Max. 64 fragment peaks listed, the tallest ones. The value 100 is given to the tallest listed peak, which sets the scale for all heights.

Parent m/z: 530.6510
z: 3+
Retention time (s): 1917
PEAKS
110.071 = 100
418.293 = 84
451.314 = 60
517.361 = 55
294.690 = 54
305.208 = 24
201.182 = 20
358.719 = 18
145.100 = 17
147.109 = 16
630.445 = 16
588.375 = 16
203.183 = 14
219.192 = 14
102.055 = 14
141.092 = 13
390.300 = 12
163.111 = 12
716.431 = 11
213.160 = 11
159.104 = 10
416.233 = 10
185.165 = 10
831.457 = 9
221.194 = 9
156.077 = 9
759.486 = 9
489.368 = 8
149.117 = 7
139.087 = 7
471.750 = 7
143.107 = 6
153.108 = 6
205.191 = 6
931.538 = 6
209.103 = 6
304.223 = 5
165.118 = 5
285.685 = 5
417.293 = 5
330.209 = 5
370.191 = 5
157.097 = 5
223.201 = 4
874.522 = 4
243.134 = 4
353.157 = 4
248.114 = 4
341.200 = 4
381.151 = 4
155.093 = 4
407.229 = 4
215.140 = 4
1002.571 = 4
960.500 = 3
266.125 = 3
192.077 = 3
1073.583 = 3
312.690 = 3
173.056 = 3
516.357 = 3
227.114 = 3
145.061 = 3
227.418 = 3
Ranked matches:
- [iTRAQ8plex]-IVIENEHK[iTRAQ8plex]	low, 55%
- [iTRAQ8plex]-IVINEEHK[iTRAQ8plex]	very low, 20%
Two adjacent residues could be the other way round.
Measured neutral mass: 1588.931 Da
Annotation, taking the likeliest candidate: 451.314 [y1 +K[iTRAQ8plex]] | 588.375 [y2 +H] | 294.690 [y2²⁺] | 831.457 [y4 +NE] | 416.233 [y4²⁺] | 960.500 [y5 +E] | 1073.583 [y6 +I] | 418.293 [b1 +[iTRAQ8plex]-I] | 517.361 [b2 +V] | 630.445 [b3 +I] | 759.486 [b4 +E] | 1002.571 [b6 +NE] | 407.229 [y4-H2O²⁺] | 471.750 [y5-H2O²⁺] | 390.300 [a1] | 489.368 [a2] | 185.165 [internal VI-CO] | 213.160 [internal VI] | 215.140 [internal IE-CO] | 243.134 [internal IE] | 381.151 [internal NEH] | 102.055 [immonium E] | 110.071 [immonium H] | 305.208 [tag ion]

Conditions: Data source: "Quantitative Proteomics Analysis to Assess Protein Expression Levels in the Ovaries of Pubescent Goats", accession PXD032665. organism=Capra hircus. Protease for the digest: trypsin. Instrument: Q Exactive HF.